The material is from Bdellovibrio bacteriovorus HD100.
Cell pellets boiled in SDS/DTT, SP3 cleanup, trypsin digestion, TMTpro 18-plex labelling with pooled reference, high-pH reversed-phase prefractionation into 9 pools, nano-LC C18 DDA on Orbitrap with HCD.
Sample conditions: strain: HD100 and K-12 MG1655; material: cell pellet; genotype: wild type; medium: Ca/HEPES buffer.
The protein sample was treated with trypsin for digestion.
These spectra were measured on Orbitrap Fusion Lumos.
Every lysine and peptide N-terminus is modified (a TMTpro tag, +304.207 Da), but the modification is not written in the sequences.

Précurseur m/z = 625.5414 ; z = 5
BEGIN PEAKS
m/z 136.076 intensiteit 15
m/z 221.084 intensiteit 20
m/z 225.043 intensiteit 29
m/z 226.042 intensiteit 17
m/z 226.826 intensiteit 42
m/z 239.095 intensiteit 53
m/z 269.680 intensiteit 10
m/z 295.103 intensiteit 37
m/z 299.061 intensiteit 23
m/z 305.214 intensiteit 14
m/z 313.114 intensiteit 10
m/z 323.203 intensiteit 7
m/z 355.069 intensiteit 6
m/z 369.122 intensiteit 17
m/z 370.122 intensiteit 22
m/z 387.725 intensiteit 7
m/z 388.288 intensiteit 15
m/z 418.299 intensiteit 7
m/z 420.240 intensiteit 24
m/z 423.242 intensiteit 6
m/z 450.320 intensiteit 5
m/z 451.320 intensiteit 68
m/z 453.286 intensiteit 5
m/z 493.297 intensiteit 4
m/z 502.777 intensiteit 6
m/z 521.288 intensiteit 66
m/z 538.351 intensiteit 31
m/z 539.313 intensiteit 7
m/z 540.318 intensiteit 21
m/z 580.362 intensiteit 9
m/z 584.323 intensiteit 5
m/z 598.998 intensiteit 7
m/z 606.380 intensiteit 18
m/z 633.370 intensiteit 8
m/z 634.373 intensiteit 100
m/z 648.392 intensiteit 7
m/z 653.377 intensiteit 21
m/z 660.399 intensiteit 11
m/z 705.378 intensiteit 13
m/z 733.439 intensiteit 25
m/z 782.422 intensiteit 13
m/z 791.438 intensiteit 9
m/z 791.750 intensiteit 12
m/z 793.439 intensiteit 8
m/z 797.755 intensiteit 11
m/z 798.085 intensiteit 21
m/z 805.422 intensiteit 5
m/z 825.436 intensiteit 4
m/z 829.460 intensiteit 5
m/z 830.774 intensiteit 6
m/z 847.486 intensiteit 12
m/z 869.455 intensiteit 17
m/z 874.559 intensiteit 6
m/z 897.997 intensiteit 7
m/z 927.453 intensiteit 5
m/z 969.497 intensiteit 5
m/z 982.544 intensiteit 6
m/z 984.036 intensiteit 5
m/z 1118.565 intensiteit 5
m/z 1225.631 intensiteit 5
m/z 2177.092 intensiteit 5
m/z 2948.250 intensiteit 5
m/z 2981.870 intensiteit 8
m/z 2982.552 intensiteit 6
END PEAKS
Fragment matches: {"136.08": "Imm-Y", "269.68": "y2++", "305.21": "whole tag", "420.24": "b1", "451.32": "y1", "493.30": "a2", "521.29": "b2", "538.35": "y2", "599.00": "y10+++", "606.38": "a3", "634.37": "b3", "653.38": "y3", "705.38": "y13+++", "733.44": "b4", "782.42": "y4", "797.76": "y15+++", "798.09": "y15+++ 13C", "829.46": "y9++", "830.77": "y16+++", "847.49": "b5", "869.46": "y5", "898.00": "y10++", "982.54": "y6", "984.04": "y12++", "1225.63": "y8"}
Suggested sequence: DTLVNYFTAHKDQLSEDSK (99%)
Modifications: only the fixed ones; Error: +0.0 ppm; Intensity explained: 52%; Bonds covered: 16 of 18; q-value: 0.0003; Protein match: Histidine--tRNA ligase (hisS, P60913); Location: 179-197; Organism: Bdellovibrio bacteriovorus; Precursor neutral mass: 3122.671 Da